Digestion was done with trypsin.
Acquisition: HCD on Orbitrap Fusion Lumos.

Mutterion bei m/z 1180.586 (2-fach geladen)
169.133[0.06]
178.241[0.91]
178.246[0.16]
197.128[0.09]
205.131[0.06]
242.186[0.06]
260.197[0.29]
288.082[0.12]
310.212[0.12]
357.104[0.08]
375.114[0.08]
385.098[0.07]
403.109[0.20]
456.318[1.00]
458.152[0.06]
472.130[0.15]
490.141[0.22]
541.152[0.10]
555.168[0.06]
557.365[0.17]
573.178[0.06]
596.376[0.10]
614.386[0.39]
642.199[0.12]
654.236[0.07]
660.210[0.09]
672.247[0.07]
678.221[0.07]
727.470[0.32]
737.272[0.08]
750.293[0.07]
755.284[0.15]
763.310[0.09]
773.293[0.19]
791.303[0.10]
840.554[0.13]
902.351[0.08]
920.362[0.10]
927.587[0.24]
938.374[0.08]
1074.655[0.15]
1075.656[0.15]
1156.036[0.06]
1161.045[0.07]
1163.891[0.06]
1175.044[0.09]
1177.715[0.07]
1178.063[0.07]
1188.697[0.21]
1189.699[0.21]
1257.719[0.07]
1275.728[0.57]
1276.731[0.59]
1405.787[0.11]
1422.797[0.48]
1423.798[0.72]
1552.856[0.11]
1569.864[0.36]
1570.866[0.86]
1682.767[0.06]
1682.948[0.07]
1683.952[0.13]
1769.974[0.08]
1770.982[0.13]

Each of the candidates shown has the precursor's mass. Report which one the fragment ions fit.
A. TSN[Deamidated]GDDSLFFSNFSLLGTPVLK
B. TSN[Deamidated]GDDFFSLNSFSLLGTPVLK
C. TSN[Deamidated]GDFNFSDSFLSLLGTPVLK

Answer: A
In terms of matched b and y ions, the counts are 17 for A, 10 for B and 8 for C.

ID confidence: fairly confident
Labelled peaks: {"169.133": "internal PV-CO", "197.128": "internal PV", "242.186": "y2-H2O", "260.197": "y2", "288.082": "internal N[Deamidated]GD", "310.212": "internal PVL", "375.114": "internal SN[Deamidated]GD", "403.109": "internal N[Deamidated]GDD", "456.318": "y4", "458.152": "b5-H2O", "557.365": "y5", "573.178": "b6-H2O", "596.376": "y6-H2O", "614.386": "y6", "660.210": "b7-H2O", "678.221": "b7", "727.470": "y7", "763.310": "a8", "773.293": "b8-H2O", "791.303": "b8", "840.554": "y8", "920.362": "b9-H2O", "927.587": "y9", "938.374": "b9", "1074.655": "y10", "1075.656": "y10 isotope", "1188.697": "y11", "1189.699": "y11 isotope", "1257.719": "y12-H2O", "1275.728": "y12", "1276.731": "y12 isotope", "1422.797": "y13", "1423.798": "y13 isotope", "1569.864": "y14", "1682.948": "y15", "1683.952": "y15 isotope", "1769.974": "y16", "1770.982": "y16 isotope"}